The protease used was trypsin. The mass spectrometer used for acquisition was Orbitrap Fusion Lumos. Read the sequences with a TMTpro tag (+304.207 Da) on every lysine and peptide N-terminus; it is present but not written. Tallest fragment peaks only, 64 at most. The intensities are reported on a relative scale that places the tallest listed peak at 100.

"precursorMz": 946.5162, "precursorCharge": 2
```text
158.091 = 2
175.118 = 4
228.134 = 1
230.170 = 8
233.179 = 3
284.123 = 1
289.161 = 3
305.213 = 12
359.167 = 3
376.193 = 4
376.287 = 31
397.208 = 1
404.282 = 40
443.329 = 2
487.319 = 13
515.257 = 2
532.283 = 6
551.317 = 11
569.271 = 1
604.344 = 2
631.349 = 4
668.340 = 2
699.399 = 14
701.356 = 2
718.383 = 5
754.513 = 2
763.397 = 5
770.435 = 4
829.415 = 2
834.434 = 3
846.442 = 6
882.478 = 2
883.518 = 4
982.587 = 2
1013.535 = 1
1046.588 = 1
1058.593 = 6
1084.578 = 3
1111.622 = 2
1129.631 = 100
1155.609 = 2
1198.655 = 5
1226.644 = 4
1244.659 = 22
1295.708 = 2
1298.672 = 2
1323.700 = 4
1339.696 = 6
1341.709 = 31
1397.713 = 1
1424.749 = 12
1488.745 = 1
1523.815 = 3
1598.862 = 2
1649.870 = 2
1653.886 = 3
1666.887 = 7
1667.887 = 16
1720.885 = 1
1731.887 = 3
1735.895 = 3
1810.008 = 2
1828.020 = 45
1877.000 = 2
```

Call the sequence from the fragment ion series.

The uncharged mass of the precursor at m/z 946.5162 (2+) is 1891.018 Da.

Here is the y series, read from the C-terminus and starting from water plus a proton (19.018):
y1 175.118: +156.100 = R
y? 289.161: +114.043 = a gap consistent with N, or G + G
y? 376.193: +87.032 = S
y? 532.283: +156.090 = a gap that could be R, or G + V
y? 631.349: +99.066 = V
y? 718.383: +87.034 = S
y? 846.442: +128.059 = Q
y? 1058.593: +212.151 = a gap that could be L/I + V
y? 1129.631: +71.038 = A
y? 1244.659: +115.028 = a gap consistent with D
y? 1341.709: +97.050 = P
y? 1488.745: +147.036 = M(+15.99)
From the last y ion up to MH+: 403.28 = V with the terminal +304.21

b ladder (N-terminus first), start = proton (1.007):
b1 404.282: +403.275 = V with the terminal +304.21
b2 551.317: +147.035 = M(+15.99)
b4 763.397: +212.080 = a gap that could be D + P
b5 834.434: +71.037 = A
b7 1046.588: +212.154 = a gap that could be L/I + V

Together the steps give VM(ox)P<115.028>A<212.154>QSV<156.090>S<114.043>R, with each open stretch written as its mass.

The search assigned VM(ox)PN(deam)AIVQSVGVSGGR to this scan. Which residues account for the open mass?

Gap 115.028 -> N(deam) (115.027)
Gap 212.154 -> IV (212.152)
Gap 156.090 -> GV (156.090)
Gap 114.043 -> GG (114.043)
Whole peptide: calculated 1891.016 Da, measured 1891.018.

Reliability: 99%
Annotation: 1129.63 [y12] | 404.28 [b1] | 376.29 [a1] | 1341.71 [y14] | 1244.66 [y13] | 699.40 [b4-CH4SO] | 487.32 [b2-CH4SO] | 1424.75 [y15-CH4SO] | 305.21 [tag ion] | 551.32 [b2] | 532.28 [y6] | 846.44 [y9] | 1058.59 [y11] | 718.38 [y8] | 763.40 [b4] | 376.19 [y4] | 883.52 [b6-CH4SO] | 770.44 [b5-CH4SO] | 1226.64 [y13-H2O] | 631.35 [y7] | 175.12 [y1] | 1323.70 [y14-H2O] | 359.17 [y4-NH3] | 834.43 [b5] | 289.16 [y3] | 515.26 [y6-NH3] | 1111.62 [y12-H2O] | 982.59 [b7-CH4SO] | 158.09 [y1-NH3] | 829.42 [y9-NH3] | 701.36 [y8-NH3] | 1488.75 [y15] | 1046.59 [b7] | 397.21 [int(PN(deam)AI)] | 284.12 [int(PN(deam)A)] | 228.13 [int(VQ)]